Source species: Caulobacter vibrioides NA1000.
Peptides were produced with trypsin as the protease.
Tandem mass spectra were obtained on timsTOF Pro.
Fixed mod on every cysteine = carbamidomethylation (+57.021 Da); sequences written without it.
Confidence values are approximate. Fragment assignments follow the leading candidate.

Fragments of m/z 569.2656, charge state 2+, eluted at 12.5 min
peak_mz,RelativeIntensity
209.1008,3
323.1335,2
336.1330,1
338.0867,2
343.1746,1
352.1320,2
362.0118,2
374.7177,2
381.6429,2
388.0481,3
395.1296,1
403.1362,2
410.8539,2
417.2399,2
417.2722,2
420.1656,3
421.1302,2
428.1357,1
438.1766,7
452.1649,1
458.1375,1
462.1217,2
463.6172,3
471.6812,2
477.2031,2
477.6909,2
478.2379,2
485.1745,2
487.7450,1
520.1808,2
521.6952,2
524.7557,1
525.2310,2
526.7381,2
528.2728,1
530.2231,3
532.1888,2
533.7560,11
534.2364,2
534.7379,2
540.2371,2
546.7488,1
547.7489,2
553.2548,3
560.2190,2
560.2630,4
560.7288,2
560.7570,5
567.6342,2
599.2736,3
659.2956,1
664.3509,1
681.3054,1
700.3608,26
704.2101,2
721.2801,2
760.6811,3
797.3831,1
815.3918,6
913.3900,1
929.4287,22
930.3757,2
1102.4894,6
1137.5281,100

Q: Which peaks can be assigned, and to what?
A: 1137.5281 [precursor], 700.3608 [y6], 929.4287 [y8], 533.7560 [y9(2+)], 438.1766 [b4], 815.3918 [y7], 560.7570 [precursor-NH3(2+)], 560.2630 [precursor-H2O(2+)], 209.1008 [b2], 420.1656 [b4-H2O], 721.2801 [b7], 417.2399 [y3], 525.2310 [y9-NH3(2+)], 797.3831 [y7-H2O]

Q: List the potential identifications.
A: AHNDPADLER - near certain, 98%

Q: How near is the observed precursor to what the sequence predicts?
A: The error is -3.9 ppm relative to the theoretical m/z of 569.2678.

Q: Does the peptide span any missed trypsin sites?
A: Zero.